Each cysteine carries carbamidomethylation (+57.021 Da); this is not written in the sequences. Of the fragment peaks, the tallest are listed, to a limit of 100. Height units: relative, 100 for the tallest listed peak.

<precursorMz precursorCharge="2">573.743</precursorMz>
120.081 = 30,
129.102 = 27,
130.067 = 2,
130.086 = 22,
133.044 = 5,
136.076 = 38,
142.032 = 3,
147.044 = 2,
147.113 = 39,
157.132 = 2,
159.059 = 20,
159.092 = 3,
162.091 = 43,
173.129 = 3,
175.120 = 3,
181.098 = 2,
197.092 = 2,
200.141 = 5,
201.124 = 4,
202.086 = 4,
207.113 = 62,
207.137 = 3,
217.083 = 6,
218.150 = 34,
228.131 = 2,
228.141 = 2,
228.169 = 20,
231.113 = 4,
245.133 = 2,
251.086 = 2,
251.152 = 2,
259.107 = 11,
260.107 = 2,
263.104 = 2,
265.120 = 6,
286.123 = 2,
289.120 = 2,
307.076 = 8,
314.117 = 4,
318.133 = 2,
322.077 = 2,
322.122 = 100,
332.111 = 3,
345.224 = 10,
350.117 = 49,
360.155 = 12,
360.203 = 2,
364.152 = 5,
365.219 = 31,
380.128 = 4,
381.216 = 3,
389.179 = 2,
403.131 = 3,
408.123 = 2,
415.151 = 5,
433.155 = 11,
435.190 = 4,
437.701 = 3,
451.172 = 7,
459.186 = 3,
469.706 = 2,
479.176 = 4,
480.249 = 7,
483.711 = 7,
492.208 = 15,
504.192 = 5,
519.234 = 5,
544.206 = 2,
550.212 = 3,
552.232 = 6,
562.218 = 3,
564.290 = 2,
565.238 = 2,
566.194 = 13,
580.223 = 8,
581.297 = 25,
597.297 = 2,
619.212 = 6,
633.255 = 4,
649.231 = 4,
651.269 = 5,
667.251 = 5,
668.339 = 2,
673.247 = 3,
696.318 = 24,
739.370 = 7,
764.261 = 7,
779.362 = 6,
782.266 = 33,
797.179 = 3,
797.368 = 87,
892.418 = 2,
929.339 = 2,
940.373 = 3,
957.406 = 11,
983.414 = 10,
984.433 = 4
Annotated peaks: 147.113 [y1+], 218.150 [y2+], 365.219 [y3+], 480.249 [y4+], 581.297 [y5+], 696.318 [y6+], 797.368 [y7+], 957.406 [y8+], 350.117 [b2+], 451.172 [b3+], 566.194 [b4+], 667.251 [b5+], 782.266 [b6+], 929.339 [b7+], 129.102 [y1-H2O+], 130.086 [y1-NH3+], 200.141 [y2-H2O+], 201.124 [y2-NH3+], 779.362 [y7-H2O+], 940.373 [y8-NH3+], 332.111 [b2-H2O+], 433.155 [b3-H2O+], 649.231 [b5-H2O+], 764.261 [b6-H2O+], 162.091 [a1+], 322.122 [a2+], 565.238 [prec-NH3++], 217.083 [TD internal], 263.104 [DF internal], 318.133 [TDT internal], 364.152 [TDF internal], 435.190 [TDFA internal], 479.176 [DTDF internal], 120.081 [immonium F], 133.044 [immonium C(cam)], 136.076 [immonium Y]
Top hit: (+26)-YCTDTDFAK, probability 0.90
Modifications: an acetaldehyde adduct on the N-terminus; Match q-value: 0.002; Observed mass: 1145.471 Da

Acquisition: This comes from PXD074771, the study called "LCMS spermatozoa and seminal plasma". In terms of species, the sample is from Equus caballus. Recorded for this sample: material: spermatozoa (semen pellet). The protease used was trypsin. Peptides were fragmented with HCD and the spectra were recorded on Q Exactive HF.